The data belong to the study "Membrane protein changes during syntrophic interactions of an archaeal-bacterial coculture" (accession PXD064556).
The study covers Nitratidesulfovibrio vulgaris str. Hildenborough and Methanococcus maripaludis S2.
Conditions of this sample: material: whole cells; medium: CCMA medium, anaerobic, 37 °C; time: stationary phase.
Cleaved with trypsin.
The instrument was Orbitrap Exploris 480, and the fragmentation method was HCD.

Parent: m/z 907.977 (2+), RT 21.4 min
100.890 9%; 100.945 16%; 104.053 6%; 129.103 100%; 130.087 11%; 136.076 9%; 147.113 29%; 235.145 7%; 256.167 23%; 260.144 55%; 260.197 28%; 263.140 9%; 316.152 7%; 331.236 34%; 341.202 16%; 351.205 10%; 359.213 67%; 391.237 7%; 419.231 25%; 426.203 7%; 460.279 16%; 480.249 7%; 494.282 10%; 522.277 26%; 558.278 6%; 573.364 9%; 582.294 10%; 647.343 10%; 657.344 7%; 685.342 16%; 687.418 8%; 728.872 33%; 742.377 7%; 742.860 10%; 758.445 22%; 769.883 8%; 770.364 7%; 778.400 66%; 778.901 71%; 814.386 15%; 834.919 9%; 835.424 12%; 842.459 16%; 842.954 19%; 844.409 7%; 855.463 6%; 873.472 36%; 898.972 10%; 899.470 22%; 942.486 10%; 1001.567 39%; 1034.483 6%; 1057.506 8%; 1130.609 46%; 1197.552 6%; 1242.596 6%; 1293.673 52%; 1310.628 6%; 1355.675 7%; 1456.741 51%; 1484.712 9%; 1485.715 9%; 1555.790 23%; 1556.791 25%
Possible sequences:
  MKVYYEKDANLEALK	very strong
PTMs: none
Chemical formula: C82H131N19O25S
Calculated monoisotopic mass: 1813.9284 Da
Share of listed intensity explained: 83%
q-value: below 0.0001
Protein: Ketol-acid reductoisomerase (NADP(+)) (ilvC, Q72CA6)
Location: 1-15
Protein's organism: Nitratidesulfovibrio vulgaris
Neutral mass: 1813.939 Da
Assignments: immonium M = 104.053, y1-18 = 129.103, y1-17 = 130.087, immonium Y = 136.076, y1 = 147.113, internal-VY-28 = 235.145, b2 = 260.144, y2 = 260.197, internal-VY = 263.140, y3 = 331.236, b3-18 = 341.202, b3 = 359.213, internal-KVY = 391.237, internal-VYY = 426.203, y4 = 460.279, a4 = 494.282, b4 = 522.277, y5 = 573.364, y11^2 = 647.343, a5 = 657.344, b5 = 685.342, y12^2 = 728.872, b12^2 = 742.860, y7 = 758.445, y13^2 = 778.400, y13^2 isotope = 778.901, b6 = 814.386, b14^2 = 834.919, b14^2 isotope = 835.424, y14^2 = 842.459, y14^2 isotope = 842.954, y8-18 = 855.463, y8 = 873.472, prec-18^2 = 898.972, prec-17^2 = 899.470, b7 = 942.486, y9 = 1001.567, b8 = 1057.506, y10 = 1130.609, b10 = 1242.596, y11 = 1293.673, b11 = 1355.675, y12 = 1456.741, b12 = 1484.712, b12 isotope = 1485.715